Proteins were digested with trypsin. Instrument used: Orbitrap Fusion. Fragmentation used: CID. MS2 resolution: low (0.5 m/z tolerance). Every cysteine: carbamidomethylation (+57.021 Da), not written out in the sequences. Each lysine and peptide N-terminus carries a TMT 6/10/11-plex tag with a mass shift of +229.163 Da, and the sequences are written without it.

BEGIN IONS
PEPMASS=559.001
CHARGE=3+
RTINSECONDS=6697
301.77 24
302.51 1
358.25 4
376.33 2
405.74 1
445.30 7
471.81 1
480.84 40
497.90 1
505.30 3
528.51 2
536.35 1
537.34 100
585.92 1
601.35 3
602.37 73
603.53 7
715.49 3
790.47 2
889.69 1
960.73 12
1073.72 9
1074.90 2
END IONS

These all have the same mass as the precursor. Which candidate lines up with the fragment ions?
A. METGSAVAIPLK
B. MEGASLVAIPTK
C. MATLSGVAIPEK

C, i.e. MATLSGVAIPEK.

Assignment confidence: very high, 99%
Peaks accounted for:
376.33: y1
602.37: y3
301.77: y3^2+
790.47: b6
445.30: b7^2+
960.73: b8
480.84: b8^2+
1073.72: b9
537.34: b9^2+
603.53: y3 13C
1074.90: b9 13C